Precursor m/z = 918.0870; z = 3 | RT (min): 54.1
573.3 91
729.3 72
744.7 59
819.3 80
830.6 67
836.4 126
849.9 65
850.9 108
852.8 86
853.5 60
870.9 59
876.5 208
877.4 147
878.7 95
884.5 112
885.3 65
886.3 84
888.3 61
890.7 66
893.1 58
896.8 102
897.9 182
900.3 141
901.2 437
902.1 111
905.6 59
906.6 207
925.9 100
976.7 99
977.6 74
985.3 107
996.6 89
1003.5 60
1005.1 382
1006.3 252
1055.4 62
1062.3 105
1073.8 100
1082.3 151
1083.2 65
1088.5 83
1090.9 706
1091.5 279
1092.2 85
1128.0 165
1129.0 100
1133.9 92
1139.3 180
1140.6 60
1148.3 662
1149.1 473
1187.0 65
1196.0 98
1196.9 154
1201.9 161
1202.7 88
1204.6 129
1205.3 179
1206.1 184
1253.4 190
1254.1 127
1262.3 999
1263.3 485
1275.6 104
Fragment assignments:
y14²⁺	819.3
y15²⁺ +D	876.5
y16²⁺ +V	925.9
y17²⁺ +T	976.7
y18²⁺ +G	1005.1
y19²⁺ +N	1062.3
y20²⁺ +G	1090.9
y21²⁺ +D	1148.3
y22²⁺ +L	1204.6
y23²⁺ +D	1262.3
b5	573.3
y8-H2O	886.3
Possible peptides: {"TQDLDGNGTVDDNEFNLTKNDMAPK": "90%"}
Mods: none; Molecular formula: C113H178N32O46S; Theoretical neutral mass: 2751.2294 Da; Bond coverage: 10 of 24; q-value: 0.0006; Precursor neutral mass: 2751.239 Da; Order not fixed by the main ion series: T1-Q2, D12-K25

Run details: Organism(s): Clostridioides difficile 050-P50-2011. Experimental condition: material: cells (cytoplasmic proteome); genotype: wild type; treatment: low iron; dose: 0.2 µM iron; time: exponential growth phase; medium: Clostridium difficile minimal medium (CDMM). Proteins were digested with trypsin. Run on LTQ Orbitrap Elite, fragmented with CID. Fragment masses are of low resolution, good to about 0.5 m/z.